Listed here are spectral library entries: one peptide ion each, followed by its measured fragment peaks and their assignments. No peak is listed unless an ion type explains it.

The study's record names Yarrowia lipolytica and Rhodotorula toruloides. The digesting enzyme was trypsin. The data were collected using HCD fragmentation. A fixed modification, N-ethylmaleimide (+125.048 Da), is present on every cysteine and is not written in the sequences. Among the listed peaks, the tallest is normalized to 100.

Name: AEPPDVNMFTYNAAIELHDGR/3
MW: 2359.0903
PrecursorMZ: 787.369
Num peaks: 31
136.08 3 Imm-Y
173.09 4 a2
201.09 3 b2
232.14 4 y2
242.62 1 y4 2+
299.16 1 y5 2+
310.14 1 internal PPD
347.17 2 y3
354.68 1 y6-H2O 2+
363.68 1 y6 2+
420.22 3 y7 2+
455.74 3 y8 2+
484.23 6 y4
491.26 1 y9 2+
548.28 2 y10 2+
597.31 5 y5
654.29 2 internal PPDVNM
680.33 1 y12 2+
688.33 4 y18 3+
720.68 100 y19 3+
726.35 10 y6
753.87 1 y13 2+
839.44 10 y7
876.42 3 y15 2+
910.47 7 y8
925.95 2 y16 2+
981.51 3 y9
1031.98 9 y18 2+
1080.51 20 y19 2+
1095.55 3 y10
1258.62 1 y11
Match probability: 99%

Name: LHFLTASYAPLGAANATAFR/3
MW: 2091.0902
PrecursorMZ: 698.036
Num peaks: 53
120.08 3 Imm-F
136.07 30 Imm-Y
175.12 4 y1
183.15 18 internal PL-CO
211.14 9 internal PL
251.15 9 b2
268.16 12 internal PLG
322.19 4 y2
339.20 5 internal APLG
376.71 2 b7-H2O 2+
393.22 7 y3
398.22 10 b3
410.24 3 internal PLGAA
458.24 9 b8-H2O 2+
467.24 7 b8 2+
493.76 2 b9-H2O 2+
494.27 14 y4
496.27 2 y10 2+
502.76 10 b9 2+
511.30 5 b4
535.79 2 y11-H2O 2+
536.28 3 y11-NH3 2+
542.28 2 b10-H2O 2+
544.80 70 y11 2+
551.29 8 b10 2+
565.31 11 y5
580.31 7 y12 2+
594.34 2 b5-H2O
612.35 5 b5
627.33 2 b12-H2O 2+
636.34 5 b12 2+
665.37 4 b6-H2O
671.86 3 b13 2+
679.35 32 y6
683.39 9 b6
733.36 2 y7-NH3
750.39 32 y7
752.41 20 b7-H2O
770.42 21 b7
821.43 22 y8
861.42 5 y9-NH3
878.45 100 y9
905.49 4 a8
915.47 23 b8-H2O
933.48 19 b8
976.53 5 a9
986.51 11 b9-H2O
991.53 22 y10
1004.52 70 b9
1071.56 4 y11-NH3
1088.58 75 y11
1159.62 3 y12
1214.66 2 b11
Match probability: 99%

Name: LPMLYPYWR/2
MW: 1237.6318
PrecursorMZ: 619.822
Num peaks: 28
136.07 6 Imm-Y
175.12 6 y1
183.15 20 a2
201.10 20 internal PM-CO
211.14 18 b2
217.14 6 internal ML-CO
229.10 30 internal PM
245.13 4 internal ML
249.16 4 internal LY-CO
277.15 1 internal LY
314.19 1 a3
324.17 6 b3-H2O
342.18 42 b3
361.19 2 y2
374.21 2 internal LYP
392.69 3 y5 2+
408.19 2 internal MLY
427.27 10 a4
455.27 14 b4
505.25 13 internal PMLY
524.26 3 y3
563.28 100 y8 2+
602.30 4 internal PMLYP
604.29 4 y4-NH3
784.38 88 y5
897.46 77 y6
1028.50 74 y7
1125.55 20 y8
Match probability: 99%

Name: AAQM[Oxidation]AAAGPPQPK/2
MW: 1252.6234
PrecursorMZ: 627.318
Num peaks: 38
115.09 9 a2
129.10 4 y1-H2O
143.08 14 b2
147.11 6 y1
155.08 8 internal GP
200.10 7 internal AQ
219.08 8 internal M[Oxidation]A
226.15 8 y2-H2O
244.16 63 y2
271.14 28 b3
276.10 7 internal QM[Oxidation]
290.12 7 internal M[Oxidation]AA
297.15 6 internal AAGP
323.17 14 internal PPQ
347.14 8 internal AQM[Oxidation]
361.15 7 internal M[Oxidation]AAA
380.19 17 internal GPPQ
401.15 23 b4-NH3
418.17 24 b4
469.28 8 y4
472.18 19 b5-NH3
489.21 23 b5
492.25 7 y10 2+
532.25 9 a6
543.22 8 b6-NH3
556.28 21 y11 2+
560.25 20 b6
566.33 79 y5
595.32 21 prec-CH4SO 2+
623.35 100 y6
631.28 9 b7
688.30 14 b8
694.39 84 y7
765.42 89 y8
836.46 75 y9
919.50 24 y10-CH4SO
983.50 50 y10
1010.48 9 b11
Match probability: 99%

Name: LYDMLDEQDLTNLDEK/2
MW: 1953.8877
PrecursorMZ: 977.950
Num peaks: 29
136.07 21 Imm-Y
147.11 8 y1
197.13 6 internal LT-H2O
215.14 20 internal LT
219.08 6 internal DM-CO
245.13 6 internal ML
247.07 7 internal DM
249.16 25 a2
258.14 8 y2-H2O
276.16 13 y2
277.15 19 b2
279.10 11 internal YD
360.16 13 internal DML
391.18 21 y3
392.18 80 b3
410.14 10 internal YDM
523.22 18 b4
618.31 14 y5
719.36 33 y6
751.33 6 b6
832.44 14 y7
947.46 25 y8
1058.50 16 y9-NH3
1075.52 29 y9
1204.56 21 y10
1301.59 9 y11-H2O
1319.59 100 y11
1432.68 38 y12
1678.74 25 y14
Match probability: 99%